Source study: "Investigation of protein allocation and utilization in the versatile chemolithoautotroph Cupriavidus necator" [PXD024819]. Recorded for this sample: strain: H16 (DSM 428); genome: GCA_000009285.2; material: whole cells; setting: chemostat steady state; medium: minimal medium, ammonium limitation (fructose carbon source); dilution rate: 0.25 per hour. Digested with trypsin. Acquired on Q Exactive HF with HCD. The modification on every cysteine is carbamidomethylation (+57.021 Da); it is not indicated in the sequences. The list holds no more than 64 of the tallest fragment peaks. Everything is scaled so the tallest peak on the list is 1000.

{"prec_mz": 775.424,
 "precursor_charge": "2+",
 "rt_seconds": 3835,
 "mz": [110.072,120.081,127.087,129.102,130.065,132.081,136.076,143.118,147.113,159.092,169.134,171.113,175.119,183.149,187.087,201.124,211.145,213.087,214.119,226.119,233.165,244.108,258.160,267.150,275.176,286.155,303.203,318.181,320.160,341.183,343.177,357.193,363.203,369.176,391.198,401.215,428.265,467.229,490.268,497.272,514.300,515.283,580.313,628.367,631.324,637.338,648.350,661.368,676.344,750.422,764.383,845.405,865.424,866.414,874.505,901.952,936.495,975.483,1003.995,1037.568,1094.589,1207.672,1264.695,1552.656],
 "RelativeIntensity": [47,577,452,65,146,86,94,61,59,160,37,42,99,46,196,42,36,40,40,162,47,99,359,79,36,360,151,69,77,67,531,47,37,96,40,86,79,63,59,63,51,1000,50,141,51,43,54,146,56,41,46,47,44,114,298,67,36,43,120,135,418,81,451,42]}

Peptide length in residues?
Its length is 14 residues.

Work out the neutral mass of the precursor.
1548.833 Da, which is the difference m/z − 1.00728 multiplied by 2.

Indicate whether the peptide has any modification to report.
No modification to report.

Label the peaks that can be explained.
147.11 y1+ +K, 303.20 y3+ +GV, 515.28 y5+ +PD, 628.37 y6+ +I, 874.51 y8+ +VF, 1037.57 y9+ +Y, 1094.59 y10+ +G, 1207.67 y11+ +L, 1264.70 y12+ +G, 286.16 b2+ +VW, 343.18 b3+ +G, 676.34 b6+ +LGY, 129.10 y1-H2O+, 497.27 y5-H2O+, 258.16 a2+, 648.35 a6+, 143.12 int GL-CO, 171.11 int GL, 183.15 int IP-CO, 211.15 int IP, 213.09 int PD, 244.11 int WG, 320.16 int GYV, 357.19 int WGL, 369.18 int PDGV, 391.20 int GLGY, 467.23 int GYVF, 120.08 imm(F), 136.08 imm(Y), 159.09 imm(W)

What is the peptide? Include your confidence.
VWGLGYVFIPDGVK (prob. 0.99)

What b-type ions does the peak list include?
b2, b3 and b6.

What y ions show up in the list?
y1, y3, y5, y6, y8, y9, y10, y11 and y12.

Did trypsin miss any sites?
Zero.